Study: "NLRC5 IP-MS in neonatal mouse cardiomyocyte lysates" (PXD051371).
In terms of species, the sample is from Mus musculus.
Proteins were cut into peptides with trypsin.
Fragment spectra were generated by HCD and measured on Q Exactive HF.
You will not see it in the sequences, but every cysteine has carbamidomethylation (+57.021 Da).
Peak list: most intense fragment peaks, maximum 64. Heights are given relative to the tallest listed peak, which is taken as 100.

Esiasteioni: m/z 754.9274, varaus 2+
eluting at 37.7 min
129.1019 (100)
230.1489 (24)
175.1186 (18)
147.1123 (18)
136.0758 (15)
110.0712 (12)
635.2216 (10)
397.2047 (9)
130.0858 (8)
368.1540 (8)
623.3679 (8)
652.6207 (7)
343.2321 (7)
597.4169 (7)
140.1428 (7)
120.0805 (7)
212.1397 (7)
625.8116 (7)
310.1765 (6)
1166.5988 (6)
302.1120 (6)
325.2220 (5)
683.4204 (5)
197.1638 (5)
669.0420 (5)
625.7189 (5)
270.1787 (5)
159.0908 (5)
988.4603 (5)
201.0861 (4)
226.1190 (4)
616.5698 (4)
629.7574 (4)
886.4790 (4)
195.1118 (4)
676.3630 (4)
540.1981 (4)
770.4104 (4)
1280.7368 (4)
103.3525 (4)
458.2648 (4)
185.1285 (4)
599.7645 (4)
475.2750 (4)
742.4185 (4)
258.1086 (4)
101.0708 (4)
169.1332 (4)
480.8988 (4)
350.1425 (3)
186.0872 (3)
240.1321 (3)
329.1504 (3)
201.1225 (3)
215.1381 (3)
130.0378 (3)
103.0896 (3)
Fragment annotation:
  129.1019 y1-H2O
  230.1489 b2
  147.1123 y1
  136.0758 imm. Y
  397.2047 y3
  130.0858 y1-NH3
  623.3679 y5
  343.2321 b3
  212.1397 b2-H2O
  310.1765 y2
  1166.5988 y9
  325.2220 b3-H2O
  159.0908 imm. W
  886.4790 b7
  458.2648 b4
Top candidate: TKIDWNKILSYK
Confidence: 99%
Modified residues: none; Chemical formula: C71H113N17O19; Monoisotopic mass: 1507.8399 Da; Precursor mass error: +0.3 ppm; Cleavages seen: 7 of 11; Precursor neutral mass: 1507.840 Da; Residues whose order the peaks leave open: T1-K2, W5-K7